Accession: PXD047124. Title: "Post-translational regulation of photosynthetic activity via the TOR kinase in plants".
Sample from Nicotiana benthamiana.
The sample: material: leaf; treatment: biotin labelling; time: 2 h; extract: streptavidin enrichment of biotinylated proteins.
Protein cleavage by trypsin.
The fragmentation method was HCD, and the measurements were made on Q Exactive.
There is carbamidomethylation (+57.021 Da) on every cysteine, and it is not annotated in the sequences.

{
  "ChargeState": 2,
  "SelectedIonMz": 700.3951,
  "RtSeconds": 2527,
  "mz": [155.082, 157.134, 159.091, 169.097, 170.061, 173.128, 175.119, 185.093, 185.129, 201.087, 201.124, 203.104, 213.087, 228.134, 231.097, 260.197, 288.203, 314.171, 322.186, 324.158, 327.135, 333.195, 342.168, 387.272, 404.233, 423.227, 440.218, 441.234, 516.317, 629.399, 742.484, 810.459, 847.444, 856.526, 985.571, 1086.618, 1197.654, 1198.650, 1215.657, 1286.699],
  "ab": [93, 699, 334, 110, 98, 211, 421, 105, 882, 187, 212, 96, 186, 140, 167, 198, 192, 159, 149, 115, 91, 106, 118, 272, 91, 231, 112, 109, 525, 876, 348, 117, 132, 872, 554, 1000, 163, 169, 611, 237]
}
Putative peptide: LAETENLLEVLR
ID confidence: 99%
Theoretical neutral mass: 1398.7718 Da
Error: +2.7 ppm
Share of listed intensity explained: 76%
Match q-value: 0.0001
Residues whose order the peaks leave open: none
Explained peaks: 157.134 a(2), 175.119 y(1), 185.129 b(2), 201.087 AE internal, 203.104 ET-CO internal, 213.087 ET-H2O internal, 228.134 NL internal, 231.097 ET internal, 288.203 y(2), 314.171 b(3), 387.272 y(3), 516.317 y(4), 629.399 y(5), 742.484 y(6), 856.526 y(7), 985.571 y(8), 1086.618 y(9), 1197.654 y(10)-H2O, 1198.650 y(10)-H2O 13C, 1215.657 y(10), 1286.699 y(11)